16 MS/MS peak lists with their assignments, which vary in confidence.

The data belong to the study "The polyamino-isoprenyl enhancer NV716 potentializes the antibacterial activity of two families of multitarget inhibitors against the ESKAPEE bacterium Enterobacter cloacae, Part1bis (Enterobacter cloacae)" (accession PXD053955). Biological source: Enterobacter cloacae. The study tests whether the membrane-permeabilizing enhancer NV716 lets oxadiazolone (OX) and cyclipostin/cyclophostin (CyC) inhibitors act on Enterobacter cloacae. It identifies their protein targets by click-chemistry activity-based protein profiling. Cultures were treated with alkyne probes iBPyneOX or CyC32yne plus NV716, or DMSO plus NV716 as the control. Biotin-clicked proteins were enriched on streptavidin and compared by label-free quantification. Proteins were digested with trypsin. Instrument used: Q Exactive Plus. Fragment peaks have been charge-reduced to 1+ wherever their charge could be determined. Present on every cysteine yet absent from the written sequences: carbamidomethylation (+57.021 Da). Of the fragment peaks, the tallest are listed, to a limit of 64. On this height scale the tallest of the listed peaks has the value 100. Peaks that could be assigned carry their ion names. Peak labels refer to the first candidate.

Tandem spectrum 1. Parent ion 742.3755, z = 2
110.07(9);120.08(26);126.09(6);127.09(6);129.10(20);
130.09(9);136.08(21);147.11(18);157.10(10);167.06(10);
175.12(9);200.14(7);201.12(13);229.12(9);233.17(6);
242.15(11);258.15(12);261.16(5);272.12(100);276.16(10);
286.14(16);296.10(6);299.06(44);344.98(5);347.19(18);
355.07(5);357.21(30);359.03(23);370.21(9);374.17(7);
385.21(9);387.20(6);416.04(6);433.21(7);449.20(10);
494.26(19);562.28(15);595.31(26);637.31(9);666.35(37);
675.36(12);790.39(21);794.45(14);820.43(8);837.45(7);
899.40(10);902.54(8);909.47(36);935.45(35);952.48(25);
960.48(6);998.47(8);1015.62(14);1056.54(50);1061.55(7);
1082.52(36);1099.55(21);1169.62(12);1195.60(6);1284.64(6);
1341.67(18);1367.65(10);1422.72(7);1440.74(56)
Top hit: no confident match
Precursor neutral mass: 1482.736 Da

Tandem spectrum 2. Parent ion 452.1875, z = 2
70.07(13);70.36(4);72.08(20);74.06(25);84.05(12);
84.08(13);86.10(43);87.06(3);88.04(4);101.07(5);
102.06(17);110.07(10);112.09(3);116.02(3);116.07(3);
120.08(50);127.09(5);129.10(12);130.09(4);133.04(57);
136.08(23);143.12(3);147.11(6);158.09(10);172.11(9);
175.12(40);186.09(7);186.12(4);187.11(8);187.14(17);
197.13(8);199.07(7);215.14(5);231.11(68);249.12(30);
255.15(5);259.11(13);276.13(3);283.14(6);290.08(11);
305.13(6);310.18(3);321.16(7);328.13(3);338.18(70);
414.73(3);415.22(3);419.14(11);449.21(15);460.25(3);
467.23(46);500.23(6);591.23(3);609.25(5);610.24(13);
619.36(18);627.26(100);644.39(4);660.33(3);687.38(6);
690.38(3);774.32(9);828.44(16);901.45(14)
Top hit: unassigned
Precursor neutral mass: 902.360 Da

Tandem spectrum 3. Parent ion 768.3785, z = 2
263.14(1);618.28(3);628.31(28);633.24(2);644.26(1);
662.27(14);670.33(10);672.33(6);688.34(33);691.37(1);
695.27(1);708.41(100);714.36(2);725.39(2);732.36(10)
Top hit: unknown
Precursor neutral mass: 1534.742 Da

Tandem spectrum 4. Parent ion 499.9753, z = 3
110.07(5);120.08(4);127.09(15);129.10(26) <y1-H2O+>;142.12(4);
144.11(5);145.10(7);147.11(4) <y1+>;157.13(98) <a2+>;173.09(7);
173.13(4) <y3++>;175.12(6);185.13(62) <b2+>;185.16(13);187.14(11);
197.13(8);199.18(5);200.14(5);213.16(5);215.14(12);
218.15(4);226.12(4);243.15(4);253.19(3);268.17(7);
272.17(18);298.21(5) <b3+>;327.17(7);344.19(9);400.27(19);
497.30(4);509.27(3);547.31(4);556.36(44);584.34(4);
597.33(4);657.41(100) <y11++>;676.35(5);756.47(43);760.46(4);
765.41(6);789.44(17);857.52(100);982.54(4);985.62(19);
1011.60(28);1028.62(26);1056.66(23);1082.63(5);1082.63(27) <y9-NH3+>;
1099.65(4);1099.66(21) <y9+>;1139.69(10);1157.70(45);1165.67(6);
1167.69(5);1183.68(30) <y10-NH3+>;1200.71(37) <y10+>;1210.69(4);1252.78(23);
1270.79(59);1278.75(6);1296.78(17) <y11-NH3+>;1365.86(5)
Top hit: ALLTRIAREEVVK, probability 0.40
Precursor neutral mass: 1496.904 Da

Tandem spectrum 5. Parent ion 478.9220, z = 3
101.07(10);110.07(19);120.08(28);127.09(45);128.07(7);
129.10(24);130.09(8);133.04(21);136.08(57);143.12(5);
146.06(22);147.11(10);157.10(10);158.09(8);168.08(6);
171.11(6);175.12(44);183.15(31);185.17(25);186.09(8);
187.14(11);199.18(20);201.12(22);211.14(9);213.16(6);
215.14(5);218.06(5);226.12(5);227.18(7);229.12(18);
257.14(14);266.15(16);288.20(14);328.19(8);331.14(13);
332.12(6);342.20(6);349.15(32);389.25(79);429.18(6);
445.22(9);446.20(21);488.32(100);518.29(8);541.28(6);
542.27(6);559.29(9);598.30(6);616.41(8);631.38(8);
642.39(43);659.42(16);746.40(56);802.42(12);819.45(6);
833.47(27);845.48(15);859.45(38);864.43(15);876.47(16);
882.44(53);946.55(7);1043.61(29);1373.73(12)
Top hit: not identified
Precursor neutral mass: 1433.744 Da

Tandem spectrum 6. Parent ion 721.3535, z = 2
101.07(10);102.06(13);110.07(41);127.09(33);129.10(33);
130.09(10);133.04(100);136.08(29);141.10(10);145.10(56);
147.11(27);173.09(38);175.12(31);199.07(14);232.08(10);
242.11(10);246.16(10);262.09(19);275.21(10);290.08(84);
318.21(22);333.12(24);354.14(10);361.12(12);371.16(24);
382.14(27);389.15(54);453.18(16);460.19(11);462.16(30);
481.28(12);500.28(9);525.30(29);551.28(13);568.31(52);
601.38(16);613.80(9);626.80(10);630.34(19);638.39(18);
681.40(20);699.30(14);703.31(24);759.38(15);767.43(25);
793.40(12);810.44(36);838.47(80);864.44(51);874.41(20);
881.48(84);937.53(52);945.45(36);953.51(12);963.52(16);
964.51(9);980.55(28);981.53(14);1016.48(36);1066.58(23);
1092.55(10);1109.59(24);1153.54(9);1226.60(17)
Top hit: unassigned
Precursor neutral mass: 1440.692 Da

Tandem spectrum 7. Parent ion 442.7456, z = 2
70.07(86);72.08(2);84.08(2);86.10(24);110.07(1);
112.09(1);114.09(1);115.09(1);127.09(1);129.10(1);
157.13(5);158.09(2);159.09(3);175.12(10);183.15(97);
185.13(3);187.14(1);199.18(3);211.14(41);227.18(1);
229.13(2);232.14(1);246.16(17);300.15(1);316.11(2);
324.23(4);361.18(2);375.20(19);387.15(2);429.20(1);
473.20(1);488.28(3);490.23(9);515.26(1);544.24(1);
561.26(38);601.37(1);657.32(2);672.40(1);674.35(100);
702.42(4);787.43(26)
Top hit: unassigned
Precursor neutral mass: 883.477 Da

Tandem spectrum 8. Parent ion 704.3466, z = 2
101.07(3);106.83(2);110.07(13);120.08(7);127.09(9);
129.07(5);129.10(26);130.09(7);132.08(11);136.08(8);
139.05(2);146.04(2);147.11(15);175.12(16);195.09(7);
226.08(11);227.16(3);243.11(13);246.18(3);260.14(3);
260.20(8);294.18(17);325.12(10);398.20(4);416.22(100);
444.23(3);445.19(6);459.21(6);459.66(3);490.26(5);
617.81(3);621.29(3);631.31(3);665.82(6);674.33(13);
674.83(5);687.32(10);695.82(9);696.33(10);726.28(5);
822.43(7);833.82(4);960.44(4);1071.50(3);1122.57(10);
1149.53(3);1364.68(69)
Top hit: no confident match
Precursor neutral mass: 1406.679 Da

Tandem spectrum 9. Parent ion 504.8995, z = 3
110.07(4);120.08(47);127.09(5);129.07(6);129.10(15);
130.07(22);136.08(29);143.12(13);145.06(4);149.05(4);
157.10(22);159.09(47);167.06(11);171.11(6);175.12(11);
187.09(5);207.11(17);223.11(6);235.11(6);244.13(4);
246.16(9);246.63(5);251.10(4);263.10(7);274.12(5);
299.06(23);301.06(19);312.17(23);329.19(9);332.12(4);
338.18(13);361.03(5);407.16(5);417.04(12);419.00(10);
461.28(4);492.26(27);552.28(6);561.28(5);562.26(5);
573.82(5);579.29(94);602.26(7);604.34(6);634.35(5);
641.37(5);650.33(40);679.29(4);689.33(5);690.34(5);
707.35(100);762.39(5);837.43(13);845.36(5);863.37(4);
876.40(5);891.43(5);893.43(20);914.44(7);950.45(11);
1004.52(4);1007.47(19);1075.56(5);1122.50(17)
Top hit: none found
Precursor neutral mass: 1511.677 Da

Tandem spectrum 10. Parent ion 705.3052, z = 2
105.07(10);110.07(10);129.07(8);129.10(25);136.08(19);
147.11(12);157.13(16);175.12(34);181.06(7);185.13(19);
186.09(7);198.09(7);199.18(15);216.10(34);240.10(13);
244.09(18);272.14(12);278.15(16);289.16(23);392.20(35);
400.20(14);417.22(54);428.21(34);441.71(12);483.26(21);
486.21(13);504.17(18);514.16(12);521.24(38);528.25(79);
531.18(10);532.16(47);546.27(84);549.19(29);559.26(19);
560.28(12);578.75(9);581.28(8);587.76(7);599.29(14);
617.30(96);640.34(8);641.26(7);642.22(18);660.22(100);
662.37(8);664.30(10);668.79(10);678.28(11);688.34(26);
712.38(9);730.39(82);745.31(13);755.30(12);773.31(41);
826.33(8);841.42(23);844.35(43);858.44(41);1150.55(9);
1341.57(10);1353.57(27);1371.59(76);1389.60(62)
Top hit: no reliable match
Precursor neutral mass: 1408.596 Da

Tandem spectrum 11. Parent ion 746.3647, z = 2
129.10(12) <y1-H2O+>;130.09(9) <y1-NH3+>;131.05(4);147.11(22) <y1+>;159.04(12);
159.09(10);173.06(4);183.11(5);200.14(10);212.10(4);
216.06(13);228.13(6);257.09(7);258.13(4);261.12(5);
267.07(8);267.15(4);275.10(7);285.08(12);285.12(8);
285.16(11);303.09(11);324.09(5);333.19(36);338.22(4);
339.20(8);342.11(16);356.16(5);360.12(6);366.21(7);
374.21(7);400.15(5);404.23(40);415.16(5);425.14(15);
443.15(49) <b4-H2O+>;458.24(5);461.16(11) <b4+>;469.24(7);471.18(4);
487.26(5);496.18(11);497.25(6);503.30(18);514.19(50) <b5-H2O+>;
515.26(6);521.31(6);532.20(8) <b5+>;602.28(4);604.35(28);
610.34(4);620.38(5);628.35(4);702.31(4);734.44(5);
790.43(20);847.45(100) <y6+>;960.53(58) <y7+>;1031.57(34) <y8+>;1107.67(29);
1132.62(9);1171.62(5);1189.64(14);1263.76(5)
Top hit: [Gln->pyro-Glu]-QGEYAIYFRAYK, probability 0.30
Precursor neutral mass: 1490.715 Da

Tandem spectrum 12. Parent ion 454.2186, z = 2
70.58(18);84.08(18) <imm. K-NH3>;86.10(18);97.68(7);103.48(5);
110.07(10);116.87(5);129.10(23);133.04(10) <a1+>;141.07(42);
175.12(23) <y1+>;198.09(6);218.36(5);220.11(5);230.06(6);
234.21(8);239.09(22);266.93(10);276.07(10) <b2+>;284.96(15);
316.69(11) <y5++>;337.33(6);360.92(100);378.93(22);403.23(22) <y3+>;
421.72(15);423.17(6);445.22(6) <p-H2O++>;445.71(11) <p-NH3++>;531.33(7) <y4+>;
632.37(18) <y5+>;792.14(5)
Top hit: CDTKVER, probability 0.70
Precursor neutral mass: 906.423 Da

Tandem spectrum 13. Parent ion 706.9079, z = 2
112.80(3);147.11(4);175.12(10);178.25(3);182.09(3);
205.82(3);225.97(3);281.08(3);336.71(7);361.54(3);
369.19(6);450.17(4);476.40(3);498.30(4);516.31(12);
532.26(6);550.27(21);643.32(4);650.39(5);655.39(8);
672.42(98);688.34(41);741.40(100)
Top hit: unknown
Precursor neutral mass: 1411.801 Da

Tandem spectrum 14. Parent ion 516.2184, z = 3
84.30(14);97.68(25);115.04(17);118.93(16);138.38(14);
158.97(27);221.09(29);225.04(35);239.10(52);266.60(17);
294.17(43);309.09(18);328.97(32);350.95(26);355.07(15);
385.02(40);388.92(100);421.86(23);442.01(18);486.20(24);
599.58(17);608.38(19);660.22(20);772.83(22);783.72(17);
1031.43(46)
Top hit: no reliable match
Precursor neutral mass: 1545.633 Da

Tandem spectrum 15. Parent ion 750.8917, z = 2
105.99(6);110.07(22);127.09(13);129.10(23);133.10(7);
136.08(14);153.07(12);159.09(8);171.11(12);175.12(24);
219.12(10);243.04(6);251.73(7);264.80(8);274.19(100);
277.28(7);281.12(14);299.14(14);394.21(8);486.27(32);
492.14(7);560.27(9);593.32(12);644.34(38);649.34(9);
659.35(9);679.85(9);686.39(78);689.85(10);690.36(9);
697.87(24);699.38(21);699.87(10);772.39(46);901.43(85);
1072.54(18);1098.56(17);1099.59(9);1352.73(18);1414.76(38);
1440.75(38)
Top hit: unknown
Precursor neutral mass: 1499.769 Da

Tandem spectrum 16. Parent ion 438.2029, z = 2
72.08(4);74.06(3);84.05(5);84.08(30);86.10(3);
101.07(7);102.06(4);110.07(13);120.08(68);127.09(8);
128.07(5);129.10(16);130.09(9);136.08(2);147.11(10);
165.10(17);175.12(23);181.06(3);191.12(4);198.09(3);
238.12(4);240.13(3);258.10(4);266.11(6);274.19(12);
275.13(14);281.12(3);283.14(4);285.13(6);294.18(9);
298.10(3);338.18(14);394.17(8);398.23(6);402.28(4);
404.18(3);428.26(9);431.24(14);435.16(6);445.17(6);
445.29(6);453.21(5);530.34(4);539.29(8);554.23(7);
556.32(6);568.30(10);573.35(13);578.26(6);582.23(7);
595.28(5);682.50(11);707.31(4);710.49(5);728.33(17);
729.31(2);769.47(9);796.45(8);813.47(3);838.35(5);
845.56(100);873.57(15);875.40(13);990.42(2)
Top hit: no peptide assigned
Precursor neutral mass: 874.391 Da